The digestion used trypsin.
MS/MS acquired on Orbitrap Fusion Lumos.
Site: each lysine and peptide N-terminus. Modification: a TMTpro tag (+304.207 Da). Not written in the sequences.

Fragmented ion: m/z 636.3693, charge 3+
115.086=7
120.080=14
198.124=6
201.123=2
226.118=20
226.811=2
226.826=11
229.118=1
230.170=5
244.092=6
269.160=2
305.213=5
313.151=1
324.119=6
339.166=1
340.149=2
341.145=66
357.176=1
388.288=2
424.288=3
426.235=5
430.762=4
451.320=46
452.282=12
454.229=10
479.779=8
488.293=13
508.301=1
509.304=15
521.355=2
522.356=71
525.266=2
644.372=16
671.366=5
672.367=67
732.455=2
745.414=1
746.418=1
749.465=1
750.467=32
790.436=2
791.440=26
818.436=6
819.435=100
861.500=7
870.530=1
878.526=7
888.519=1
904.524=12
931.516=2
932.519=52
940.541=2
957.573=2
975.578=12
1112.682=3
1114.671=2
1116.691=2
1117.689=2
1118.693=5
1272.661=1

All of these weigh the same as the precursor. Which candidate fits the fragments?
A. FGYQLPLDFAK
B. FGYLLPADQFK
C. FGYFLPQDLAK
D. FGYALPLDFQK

It's C: FGYFLPQDLAK. Matched b and y ions per candidate: 5 for A, 4 for B, 12 for C and 4 for D.

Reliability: confident
Peak identities: 451.32 y1, 522.36 y2, 750.47 y4, 878.53 y5, 975.58 y6, 488.29 y6^2+, 452.28 b1, 509.30 b2, 672.37 b3, 819.44 b4, 932.52 b5, 1272.66 b8, 732.46 y4-H2O, 861.50 y5-NH3, 430.76 y5-H2O^2+, 957.57 y6-H2O, 479.78 y6-NH3^2+, 424.29 a1, 644.37 a3, 791.44 a4, 904.52 a5, 198.12 internal PQ-CO, 201.12 internal DL-CO, 226.12 internal PQ, 229.12 internal DL, 244.09 internal QD, 341.15 internal PQD, 357.18 internal QDL, 454.23 internal LPQD, 525.27 internal PQDLA, 120.08 immonium F, 305.21 tag ion